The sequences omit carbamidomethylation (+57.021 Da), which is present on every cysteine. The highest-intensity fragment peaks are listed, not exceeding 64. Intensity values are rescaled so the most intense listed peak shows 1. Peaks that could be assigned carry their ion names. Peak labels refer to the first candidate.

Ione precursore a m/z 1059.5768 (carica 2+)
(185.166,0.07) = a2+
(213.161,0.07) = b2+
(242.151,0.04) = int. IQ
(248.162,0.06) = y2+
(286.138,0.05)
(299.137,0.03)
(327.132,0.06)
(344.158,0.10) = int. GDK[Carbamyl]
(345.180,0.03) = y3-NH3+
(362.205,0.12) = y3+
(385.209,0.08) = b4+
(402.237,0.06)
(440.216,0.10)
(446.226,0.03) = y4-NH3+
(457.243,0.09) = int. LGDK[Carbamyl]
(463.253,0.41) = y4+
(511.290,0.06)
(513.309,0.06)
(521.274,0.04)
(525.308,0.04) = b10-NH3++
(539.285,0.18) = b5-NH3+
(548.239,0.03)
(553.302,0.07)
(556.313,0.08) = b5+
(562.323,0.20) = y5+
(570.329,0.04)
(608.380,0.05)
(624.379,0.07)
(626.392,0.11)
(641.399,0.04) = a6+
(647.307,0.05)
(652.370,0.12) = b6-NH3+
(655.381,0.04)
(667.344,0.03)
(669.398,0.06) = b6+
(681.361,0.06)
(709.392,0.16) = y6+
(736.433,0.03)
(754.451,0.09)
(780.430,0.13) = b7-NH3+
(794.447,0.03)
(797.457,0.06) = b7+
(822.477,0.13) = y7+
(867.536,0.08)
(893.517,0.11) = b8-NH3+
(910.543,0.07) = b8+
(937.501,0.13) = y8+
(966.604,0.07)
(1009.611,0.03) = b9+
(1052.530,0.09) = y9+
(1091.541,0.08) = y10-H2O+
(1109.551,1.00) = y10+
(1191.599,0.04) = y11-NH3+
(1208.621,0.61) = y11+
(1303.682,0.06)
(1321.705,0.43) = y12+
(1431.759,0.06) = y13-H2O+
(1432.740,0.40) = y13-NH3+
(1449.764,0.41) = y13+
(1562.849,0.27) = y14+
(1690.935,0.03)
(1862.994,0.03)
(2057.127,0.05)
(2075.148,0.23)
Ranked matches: {"VLGDK[Carbamyl]IQLVGDDLFVTNTK": 0.90}
Molecular formula: C94H156N24O31
Calculated monoisotopic mass: 2117.1368 Da
Error: +1.0 ppm
Explained intensity: 78%
Backbone bonds with an ion: 15 of 18
Order taken from the database: V1-L2, G3-D4, T18-K19

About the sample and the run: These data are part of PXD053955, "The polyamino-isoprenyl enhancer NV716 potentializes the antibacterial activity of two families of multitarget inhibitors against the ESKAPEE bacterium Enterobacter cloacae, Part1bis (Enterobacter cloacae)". The specimen is from Enterobacter cloacae. Sample conditions: strain: ATCC 23355; material: cell lysate; extract: streptavidin enrichment of click-labelled proteins. Protein digestion was performed with trypsin. Spectra from Q Exactive Plus. These are deconvoluted peaks, so an ion of higher charge, the precursor included, can appear at its 1+ m/z.